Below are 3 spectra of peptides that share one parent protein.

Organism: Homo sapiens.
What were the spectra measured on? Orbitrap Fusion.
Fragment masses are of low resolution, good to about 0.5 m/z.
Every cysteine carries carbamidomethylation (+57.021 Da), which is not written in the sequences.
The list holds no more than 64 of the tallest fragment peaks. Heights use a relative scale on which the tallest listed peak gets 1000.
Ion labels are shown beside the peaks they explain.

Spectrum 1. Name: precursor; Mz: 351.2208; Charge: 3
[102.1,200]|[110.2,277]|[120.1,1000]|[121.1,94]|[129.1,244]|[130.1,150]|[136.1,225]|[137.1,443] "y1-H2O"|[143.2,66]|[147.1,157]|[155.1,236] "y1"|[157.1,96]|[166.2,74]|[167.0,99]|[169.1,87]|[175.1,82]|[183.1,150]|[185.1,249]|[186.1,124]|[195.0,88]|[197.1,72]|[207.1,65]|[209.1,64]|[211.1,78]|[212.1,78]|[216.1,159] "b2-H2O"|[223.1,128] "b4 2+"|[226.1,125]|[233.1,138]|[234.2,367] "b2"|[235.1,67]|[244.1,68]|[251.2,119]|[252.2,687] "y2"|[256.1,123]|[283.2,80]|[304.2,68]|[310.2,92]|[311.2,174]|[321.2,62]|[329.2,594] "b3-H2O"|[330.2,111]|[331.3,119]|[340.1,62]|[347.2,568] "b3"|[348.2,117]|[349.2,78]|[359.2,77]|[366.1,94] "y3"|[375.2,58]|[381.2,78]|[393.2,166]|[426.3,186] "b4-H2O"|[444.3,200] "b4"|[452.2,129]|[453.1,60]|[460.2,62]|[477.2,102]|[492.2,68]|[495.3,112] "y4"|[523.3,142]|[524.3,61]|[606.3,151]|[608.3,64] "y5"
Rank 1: K(+8)PIPLENPK(+8)
Match confidence: very high, 99%
Alternatives: n/a

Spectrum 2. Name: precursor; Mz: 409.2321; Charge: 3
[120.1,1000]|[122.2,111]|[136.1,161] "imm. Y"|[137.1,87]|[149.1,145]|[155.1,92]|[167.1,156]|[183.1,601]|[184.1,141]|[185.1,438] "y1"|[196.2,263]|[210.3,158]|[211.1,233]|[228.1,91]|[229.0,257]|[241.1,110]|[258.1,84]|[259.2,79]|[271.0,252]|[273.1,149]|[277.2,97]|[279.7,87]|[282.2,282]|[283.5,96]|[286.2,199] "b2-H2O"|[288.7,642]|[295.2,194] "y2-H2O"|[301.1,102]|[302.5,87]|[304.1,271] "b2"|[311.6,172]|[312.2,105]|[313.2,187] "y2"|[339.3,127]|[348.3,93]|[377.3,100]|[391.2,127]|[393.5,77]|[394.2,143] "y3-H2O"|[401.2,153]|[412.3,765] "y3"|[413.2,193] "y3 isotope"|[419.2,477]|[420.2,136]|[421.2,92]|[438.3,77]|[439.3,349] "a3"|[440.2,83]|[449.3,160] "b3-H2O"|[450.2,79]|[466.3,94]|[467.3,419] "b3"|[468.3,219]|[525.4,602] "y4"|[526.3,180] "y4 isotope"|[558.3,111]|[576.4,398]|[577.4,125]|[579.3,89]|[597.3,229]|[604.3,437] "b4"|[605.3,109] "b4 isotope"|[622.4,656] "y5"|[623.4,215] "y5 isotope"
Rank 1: R(+10)HYHPIVQR(+10)
Match confidence: very high, 99%
Alternatives: n/a

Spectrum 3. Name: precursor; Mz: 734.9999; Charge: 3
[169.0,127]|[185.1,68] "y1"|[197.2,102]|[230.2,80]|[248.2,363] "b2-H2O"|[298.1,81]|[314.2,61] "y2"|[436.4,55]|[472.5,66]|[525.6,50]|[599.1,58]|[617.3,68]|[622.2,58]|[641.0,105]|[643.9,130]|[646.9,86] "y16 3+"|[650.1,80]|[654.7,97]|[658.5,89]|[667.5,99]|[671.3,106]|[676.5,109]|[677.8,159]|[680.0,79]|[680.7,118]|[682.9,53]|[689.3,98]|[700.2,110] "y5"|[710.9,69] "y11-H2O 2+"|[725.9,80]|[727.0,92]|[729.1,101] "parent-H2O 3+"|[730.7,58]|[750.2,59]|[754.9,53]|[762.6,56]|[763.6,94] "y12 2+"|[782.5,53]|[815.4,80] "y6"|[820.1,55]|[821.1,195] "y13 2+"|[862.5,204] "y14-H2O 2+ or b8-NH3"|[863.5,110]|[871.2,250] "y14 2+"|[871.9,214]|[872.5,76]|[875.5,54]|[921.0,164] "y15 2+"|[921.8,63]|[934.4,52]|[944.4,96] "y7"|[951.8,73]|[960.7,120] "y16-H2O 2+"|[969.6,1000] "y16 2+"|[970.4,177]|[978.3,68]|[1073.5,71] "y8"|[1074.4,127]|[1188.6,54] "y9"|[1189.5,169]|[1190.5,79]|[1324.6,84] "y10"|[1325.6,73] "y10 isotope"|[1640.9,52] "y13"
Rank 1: EK(+8)PVTDSNK(+8)DEEDQEEER(+10)
Match confidence: very high, 99%
Alternatives: n/a

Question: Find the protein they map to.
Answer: Nucleolar complex protein 3 homolog (NOC3L, Q8WTT2).

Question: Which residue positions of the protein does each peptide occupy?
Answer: KPIPLENPK (60-68), EKPVTDSNKDEEDQEEER (167-184), RHYHPIVQR (698-706).

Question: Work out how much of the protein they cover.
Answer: 4% of the protein: 36 of 800 residues.